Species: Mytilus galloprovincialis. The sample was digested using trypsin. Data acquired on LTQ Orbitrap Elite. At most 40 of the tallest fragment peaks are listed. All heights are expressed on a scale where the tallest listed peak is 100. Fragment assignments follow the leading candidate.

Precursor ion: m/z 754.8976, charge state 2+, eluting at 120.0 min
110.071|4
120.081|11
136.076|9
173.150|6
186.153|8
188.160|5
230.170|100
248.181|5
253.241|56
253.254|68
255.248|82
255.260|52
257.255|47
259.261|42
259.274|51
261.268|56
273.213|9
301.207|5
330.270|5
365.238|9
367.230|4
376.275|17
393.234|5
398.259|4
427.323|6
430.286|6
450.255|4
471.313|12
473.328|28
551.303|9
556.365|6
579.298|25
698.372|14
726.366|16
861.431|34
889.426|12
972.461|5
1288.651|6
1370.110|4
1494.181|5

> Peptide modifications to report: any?
Yes; a TMT 6/10/11-plex tag on the N-terminus, oxidation on M6 and a TMT 6/10/11-plex tag on K8.

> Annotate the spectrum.
m/z 376.275: y1+
m/z 473.328: y2+
m/z 393.234: b1+
m/z 450.255: b2+
m/z 579.298: b3+
m/z 726.366: b4+
m/z 889.426: b5+
m/z 556.365: y3-CH4SO+
m/z 972.461: b6-CH4SO+
m/z 365.238: a1+
m/z 551.303: a3+
m/z 698.372: a4+
m/z 861.431: a5+
m/z 120.081: imm F
m/z 136.076: imm Y
m/z 230.170: whole tag

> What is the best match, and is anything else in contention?
(tmt)-YGEFYM(ox)PK(tmt) (0.99)